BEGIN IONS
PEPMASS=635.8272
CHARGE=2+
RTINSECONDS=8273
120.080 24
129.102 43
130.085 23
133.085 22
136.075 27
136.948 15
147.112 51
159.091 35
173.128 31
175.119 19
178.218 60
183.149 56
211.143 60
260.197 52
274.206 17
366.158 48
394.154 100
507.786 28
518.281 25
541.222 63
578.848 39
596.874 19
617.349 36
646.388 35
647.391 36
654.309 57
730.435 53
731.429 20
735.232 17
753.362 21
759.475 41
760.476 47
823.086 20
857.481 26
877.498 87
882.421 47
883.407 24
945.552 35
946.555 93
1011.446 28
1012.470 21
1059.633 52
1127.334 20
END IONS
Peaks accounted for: 147.11 (y1 +K), 260.20 (y2 +L), 518.28 (y4 +EE), 617.35 (y5 +V), 730.44 (y6 +L), 877.50 (y7 +F), 507.79 (y8(2+) +H), 394.15 (b3 +C[Pyro-carbamidomethyl]LH), 541.22 (b4 +F), 654.31 (b5 +L), 753.36 (b6 +V), 882.42 (b7 +E), 1011.45 (b8 +E), 129.10 (y1-H2O), 130.09 (y1-NH3), 366.16 (a3), 120.08 (imm(F))
Suggested sequence: C[Pyro-carbamidomethyl]LHFLVEELK - moderate
Observed mass: 1269.640 Da

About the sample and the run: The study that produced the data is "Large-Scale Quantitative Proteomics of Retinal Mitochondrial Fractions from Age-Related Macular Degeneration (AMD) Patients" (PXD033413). Sample source (organism): Homo sapiens. Sample details: material: retinal pigment epithelium, organelle-enriched fraction; clinical group: early AMD (Minnesota Grading System stage 2). Protease for the digest: trypsin. The measurements were made on Orbitrap Fusion Lumos.